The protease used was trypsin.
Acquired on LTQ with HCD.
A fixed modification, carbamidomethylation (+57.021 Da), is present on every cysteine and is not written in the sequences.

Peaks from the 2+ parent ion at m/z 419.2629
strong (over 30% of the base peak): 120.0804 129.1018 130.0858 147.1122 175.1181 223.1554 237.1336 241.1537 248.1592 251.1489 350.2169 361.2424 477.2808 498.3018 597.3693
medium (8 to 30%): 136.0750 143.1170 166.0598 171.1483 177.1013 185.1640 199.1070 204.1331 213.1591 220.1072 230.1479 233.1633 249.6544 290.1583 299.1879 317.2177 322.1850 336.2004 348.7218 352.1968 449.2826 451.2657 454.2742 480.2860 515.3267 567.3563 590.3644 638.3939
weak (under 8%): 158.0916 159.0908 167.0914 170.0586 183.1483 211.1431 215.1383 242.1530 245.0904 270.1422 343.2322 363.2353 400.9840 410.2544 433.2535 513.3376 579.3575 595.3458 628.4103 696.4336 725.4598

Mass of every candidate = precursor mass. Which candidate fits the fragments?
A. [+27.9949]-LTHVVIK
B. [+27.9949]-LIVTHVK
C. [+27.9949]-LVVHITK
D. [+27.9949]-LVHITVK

[+27.9949]-LVVHITK (C). Ion types: b and y; matched: 3 for A, 3 for B, 12 for C and 6 for D.

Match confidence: good
Peak labels: 597.37 -> y5; 498.30 -> y4; 251.15 -> internal HI; 237.13 -> internal VH; 350.22 -> internal VHI; 147.11 -> y1; 129.10 -> y1-H2O; 361.24 -> y3; 477.28 -> b4; 241.15 -> b2; 223.16 -> internal HI-CO; 248.16 -> y2; 130.09 -> y1-NH3; 299.19 -> y5(2+); 213.16 -> a2; 249.65 -> y4(2+); 451.27 -> internal VHIT; 352.20 -> internal HIT; 590.36 -> b5; 230.15 -> y2-H2O; 348.72 -> y6(2+); 449.28 -> a4; 336.20 -> internal VVH; 480.29 -> y4-H2O; 410.25 -> p-H2O(2+); 696.43 -> y6; 215.14 -> internal IT; 343.23 -> y3-H2O; 579.36 -> y5-H2O